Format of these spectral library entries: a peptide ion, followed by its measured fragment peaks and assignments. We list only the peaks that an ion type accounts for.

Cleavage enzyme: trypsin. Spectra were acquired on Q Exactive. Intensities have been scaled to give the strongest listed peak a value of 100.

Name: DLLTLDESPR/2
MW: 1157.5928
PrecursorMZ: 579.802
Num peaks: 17
175.119 53 y_1
187.144 16 internal LT-CO
197.128 2 internal LT-H2O
199.180 10 internal LL-CO
201.123 100 a_2
211.108 2 b_2-H2O
215.139 35 internal LT
227.175 9 internal LL
229.118 97 b_2
342.202 12 b_3
359.204 8 y_3
425.239 8 b_4-H2O
488.246 51 y_4
603.272 88 y_5
716.358 43 y_6
817.405 68 y_7
930.484 13 y_8
Match probability: 99%

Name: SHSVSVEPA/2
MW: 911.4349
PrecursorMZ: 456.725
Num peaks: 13
187.108 100 y_2
225.098 16 b_2
294.121 5 b_3-H2O
312.130 9 b_3
393.187 10 b_4-H2O
411.199 5 b_4
480.219 6 b_5-H2O
498.231 5 b_5
579.288 9 b_6-H2O
597.301 7 b_6
698.346 3 a_7
708.333 6 b_7-H2O
726.341 17 b_7
Match probability: 99%

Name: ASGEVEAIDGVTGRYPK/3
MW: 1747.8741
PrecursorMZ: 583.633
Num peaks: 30
147.112 7 y_1
159.076 58 b_2
173.092 14 internal EA-CO
173.128 41 internal VT-CO
187.071 55 internal GE
198.087 28 b_3-H2O
201.087 12 internal EA
201.123 91 internal VT
229.118 31 internal EV
244.164 12 y_2
274.103 24 internal SGE
300.155 25 internal VEA
317.144 6 a_4
345.140 11 b_4
439.248 42 y_8++
496.762 68 y_9++
553.302 8 y_10++
553.806 11 y_10++ M+1
588.822 34 y_11++
620.353 7 y_5
644.338 26 y_12-H2O++
653.343 47 y_12++
653.844 59 y_12++ M+1
702.875 63 y_13++
721.398 31 y_6
795.907 31 y_15++
839.424 7 y_16++
877.490 56 y_8
992.512 100 y_9
1105.605 25 y_10
Match probability: 99%